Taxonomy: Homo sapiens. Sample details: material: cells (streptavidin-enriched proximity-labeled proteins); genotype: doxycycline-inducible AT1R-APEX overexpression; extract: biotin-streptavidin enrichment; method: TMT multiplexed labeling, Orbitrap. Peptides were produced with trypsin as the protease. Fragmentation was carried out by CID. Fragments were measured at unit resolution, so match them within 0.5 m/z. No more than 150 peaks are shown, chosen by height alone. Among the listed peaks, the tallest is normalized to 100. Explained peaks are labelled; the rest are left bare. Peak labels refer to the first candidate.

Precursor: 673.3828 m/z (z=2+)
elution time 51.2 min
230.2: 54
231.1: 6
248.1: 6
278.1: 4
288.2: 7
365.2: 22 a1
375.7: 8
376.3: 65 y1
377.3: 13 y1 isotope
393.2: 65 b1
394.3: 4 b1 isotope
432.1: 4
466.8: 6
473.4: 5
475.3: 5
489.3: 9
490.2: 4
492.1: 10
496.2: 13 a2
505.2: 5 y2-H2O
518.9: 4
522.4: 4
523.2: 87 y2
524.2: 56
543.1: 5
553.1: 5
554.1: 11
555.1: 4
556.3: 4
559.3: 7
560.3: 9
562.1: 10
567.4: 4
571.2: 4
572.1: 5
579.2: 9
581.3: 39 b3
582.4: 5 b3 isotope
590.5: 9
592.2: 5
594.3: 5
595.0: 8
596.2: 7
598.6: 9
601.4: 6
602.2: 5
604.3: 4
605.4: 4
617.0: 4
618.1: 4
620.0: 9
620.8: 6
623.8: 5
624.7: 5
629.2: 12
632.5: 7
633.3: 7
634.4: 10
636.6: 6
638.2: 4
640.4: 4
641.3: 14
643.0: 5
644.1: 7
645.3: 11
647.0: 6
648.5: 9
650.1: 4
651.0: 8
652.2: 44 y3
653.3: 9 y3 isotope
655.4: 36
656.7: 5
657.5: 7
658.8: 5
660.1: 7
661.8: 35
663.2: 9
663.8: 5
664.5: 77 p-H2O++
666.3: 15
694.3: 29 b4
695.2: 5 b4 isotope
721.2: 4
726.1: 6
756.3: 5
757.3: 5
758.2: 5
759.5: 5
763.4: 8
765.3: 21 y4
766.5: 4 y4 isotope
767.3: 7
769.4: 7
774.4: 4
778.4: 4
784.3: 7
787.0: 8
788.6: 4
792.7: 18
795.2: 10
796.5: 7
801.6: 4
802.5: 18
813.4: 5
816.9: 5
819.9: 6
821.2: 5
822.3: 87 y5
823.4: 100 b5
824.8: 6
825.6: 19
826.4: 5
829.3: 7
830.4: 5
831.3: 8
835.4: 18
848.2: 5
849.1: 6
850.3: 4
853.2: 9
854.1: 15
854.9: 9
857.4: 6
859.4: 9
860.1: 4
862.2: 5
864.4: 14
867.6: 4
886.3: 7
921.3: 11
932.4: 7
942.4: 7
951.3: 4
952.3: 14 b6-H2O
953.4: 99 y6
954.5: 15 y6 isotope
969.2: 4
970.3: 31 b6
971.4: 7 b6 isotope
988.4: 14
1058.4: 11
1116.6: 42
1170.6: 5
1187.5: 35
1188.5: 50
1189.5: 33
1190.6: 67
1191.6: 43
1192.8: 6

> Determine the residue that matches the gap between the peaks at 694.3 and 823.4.
They sit 129.1 apart, and that matches glutamate (E) (residue mass 129.0).

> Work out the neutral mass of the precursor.
Taking the proton mass 1.00728 off the m/z and then multiplying by 2 gives 1344.751 Da.

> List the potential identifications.
1. [TMT6plex]-YMGLEFK[TMT6plex] (prob. 99%)

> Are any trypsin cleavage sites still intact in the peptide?
The peptide contains none.